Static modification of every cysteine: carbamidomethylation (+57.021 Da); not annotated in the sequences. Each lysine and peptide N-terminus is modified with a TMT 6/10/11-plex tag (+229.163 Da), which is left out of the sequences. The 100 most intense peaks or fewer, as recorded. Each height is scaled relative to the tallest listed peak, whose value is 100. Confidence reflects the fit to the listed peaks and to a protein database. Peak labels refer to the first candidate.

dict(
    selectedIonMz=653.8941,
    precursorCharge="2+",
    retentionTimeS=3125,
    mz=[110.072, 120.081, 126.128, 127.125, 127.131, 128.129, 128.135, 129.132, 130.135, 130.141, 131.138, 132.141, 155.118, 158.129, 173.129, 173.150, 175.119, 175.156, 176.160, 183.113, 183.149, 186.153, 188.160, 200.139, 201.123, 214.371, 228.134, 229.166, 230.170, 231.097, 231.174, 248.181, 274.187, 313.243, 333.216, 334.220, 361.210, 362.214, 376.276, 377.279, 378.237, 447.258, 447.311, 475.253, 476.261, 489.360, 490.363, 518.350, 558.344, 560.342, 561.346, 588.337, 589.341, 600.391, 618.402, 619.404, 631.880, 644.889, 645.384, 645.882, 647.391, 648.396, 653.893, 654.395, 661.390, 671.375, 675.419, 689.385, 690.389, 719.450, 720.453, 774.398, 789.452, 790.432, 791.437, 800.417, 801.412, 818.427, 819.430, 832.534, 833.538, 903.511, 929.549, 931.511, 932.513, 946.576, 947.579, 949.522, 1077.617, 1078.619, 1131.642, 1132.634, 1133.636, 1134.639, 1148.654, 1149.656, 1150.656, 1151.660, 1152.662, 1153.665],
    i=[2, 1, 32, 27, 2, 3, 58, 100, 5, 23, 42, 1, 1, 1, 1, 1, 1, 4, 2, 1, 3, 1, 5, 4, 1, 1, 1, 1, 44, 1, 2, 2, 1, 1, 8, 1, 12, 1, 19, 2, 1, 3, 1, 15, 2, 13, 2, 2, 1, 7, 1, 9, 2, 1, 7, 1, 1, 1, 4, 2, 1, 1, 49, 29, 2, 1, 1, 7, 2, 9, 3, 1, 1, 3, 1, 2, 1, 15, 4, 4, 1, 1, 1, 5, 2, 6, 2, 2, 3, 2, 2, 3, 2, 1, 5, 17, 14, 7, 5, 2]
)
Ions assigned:
376.276 → y1 +K
489.360 → y2 +L
618.402 → y3 +E
719.450 → y4 +T
832.534 → y5 +L
946.576 → y6 +N
361.210 → b1 +M
475.253 → b2 +N
588.337 → b3 +L
689.385 → b4 +T
818.427 → b5 +E
931.511 → b6 +L
600.391 → y3-H2O
929.549 → y6-NH3
671.375 → b4-H2O
800.417 → b5-H2O
333.216 → a1
447.258 → a2
560.342 → a3
661.390 → a4
790.432 → a5
903.511 → a6
644.889 → prec-H2O 2+
645.384 → prec-NH3 2+
653.893 → prec 2+
200.139 → internal NL-CO
228.134 → internal NL
231.097 → internal TE
230.170 → whole tag
126.128 → reporter ion
127.125 → reporter ion
127.131 → reporter ion
128.129 → reporter ion
128.135 → reporter ion
129.132 → reporter ion
130.135 → reporter ion
130.141 → reporter ion
131.138 → reporter ion
132.141 → reporter ion 13C
231.174 → whole tag 13C
334.220 → a1 13C
362.214 → b1 13C
377.279 → y1 13C
476.261 → b2 13C
490.363 → y2 13C
561.346 → a3 13C
589.341 → b3 13C
619.404 → y3 13C
645.882 → prec-NH3 2+ 13C
654.395 → prec 2+ 13C
690.389 → b4 13C
720.453 → y4 13C
791.437 → a5 13C
819.430 → b5 13C
833.538 → y5 13C
932.513 → b6 13C
947.579 → y6 13C
ID: MNLTELK (confident, 99%)
Modifications: only the fixed ones
Chemical formula: C52[13C]8H105N11[15N]2O16S
Calculated mass: 1305.7732 Da
Precursor error: +0.3 ppm
Bonds covered: 6 of 6
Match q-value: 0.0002
Order not shown by the fragments: none

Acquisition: Proteins were proteolysed with trypsin.